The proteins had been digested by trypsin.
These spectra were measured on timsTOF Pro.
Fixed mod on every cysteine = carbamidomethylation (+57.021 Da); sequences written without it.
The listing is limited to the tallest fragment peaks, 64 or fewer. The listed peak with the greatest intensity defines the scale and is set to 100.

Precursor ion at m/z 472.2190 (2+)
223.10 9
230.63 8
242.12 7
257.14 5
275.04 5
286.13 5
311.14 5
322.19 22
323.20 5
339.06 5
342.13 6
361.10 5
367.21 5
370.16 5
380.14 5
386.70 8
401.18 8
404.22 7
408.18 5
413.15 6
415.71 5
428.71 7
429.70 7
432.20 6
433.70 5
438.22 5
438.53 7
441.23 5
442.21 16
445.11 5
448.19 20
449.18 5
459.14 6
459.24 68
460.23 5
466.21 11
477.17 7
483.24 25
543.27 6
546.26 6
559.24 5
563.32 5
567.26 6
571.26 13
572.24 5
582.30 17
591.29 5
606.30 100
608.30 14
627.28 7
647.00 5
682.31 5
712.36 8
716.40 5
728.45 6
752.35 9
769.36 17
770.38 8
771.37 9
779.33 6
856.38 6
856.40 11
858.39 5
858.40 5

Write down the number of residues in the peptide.
Length: 7 residues.

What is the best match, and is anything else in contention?
SSYFHFR
Est. probability: 98%

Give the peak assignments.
[(322.19, "y2"), (428.71, "y6^2"), (432.20, "internal FHF"), (442.21, "y3-NH3"), (448.19, "internal YFH"), (459.24, "y3"), (606.30, "y4"), (752.35, "y5-NH3"), (769.36, "y5"), (856.40, "y6")]

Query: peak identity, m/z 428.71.
It is y6^2 at m/z 428.71: the last 6 residues (SYFHFR), charge 2+.